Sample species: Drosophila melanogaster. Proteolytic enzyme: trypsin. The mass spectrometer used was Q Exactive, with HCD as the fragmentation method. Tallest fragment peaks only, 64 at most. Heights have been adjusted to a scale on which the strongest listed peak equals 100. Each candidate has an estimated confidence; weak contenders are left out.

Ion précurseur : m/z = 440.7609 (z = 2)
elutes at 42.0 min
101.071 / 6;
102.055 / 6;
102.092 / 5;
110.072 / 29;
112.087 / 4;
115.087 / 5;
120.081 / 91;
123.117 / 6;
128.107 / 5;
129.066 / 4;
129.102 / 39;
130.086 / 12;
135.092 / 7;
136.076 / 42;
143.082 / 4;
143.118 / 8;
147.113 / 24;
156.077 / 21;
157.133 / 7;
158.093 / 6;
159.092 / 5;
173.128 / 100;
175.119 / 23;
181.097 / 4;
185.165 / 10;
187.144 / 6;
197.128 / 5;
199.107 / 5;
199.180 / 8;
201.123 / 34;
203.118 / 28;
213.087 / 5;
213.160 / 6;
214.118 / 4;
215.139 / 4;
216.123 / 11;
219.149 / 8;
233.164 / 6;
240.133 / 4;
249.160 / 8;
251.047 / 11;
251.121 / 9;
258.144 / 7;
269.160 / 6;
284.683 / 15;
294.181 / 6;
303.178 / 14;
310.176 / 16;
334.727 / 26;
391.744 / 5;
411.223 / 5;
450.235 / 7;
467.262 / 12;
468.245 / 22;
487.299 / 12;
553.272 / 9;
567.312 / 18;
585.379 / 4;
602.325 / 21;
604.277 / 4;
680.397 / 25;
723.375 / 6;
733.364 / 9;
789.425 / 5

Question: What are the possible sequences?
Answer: SLLVGTYK - 99%

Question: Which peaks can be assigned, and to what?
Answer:
147.113 y1
310.176 y2
411.223 y3
468.245 y4
567.312 y5
680.397 y6
201.123 b2
129.102 y1-H2O
130.086 y1-NH3
450.235 y4-H2O
173.128 a2
240.133 int VGT-H2O
258.144 int VGT
136.076 immonium Y

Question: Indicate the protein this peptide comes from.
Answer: Kismet, isoform C (kis, B7Z002), residues 2934 to 2941; number of other genes with the same peptide: 1.

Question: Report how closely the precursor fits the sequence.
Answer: Calculation gives m/z 440.7606, hence an error of +0.8 ppm.

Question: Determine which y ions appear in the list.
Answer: y1, y2, y3, y4, y5 and y6.